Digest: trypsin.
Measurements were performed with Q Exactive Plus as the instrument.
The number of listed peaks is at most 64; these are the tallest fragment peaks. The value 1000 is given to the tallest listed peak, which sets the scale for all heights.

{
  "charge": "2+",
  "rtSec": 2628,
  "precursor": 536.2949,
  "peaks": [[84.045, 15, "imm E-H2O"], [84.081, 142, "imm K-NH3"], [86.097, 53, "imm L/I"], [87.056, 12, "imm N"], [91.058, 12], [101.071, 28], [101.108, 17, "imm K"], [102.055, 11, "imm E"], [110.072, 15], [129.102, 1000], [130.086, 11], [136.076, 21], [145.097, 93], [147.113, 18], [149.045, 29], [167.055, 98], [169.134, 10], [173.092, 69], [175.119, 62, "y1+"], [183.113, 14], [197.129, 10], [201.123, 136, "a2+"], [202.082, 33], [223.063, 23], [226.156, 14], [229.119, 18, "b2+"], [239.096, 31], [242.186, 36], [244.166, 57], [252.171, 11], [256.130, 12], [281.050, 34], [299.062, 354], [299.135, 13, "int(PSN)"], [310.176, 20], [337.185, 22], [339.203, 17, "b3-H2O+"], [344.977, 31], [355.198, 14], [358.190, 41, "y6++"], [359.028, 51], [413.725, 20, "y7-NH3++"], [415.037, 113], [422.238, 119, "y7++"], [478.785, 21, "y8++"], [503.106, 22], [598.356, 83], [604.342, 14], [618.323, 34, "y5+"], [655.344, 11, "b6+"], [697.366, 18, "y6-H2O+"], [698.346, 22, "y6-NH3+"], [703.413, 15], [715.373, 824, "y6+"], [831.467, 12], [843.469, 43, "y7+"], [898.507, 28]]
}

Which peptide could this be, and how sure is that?
DLKPSNIER
Confidence: confident

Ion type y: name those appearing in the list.
y1, y5, y6, y7 and y8.

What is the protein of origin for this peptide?
Phosphatidylinositol 3-kinase VPS34 (VPS34, P42339), residues 276 to 284; number of other genes with the same peptide: 3.

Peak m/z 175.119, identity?
The ion y1+ gives the peak at m/z 175.119; it corresponds to the last residue (R), charge 1+.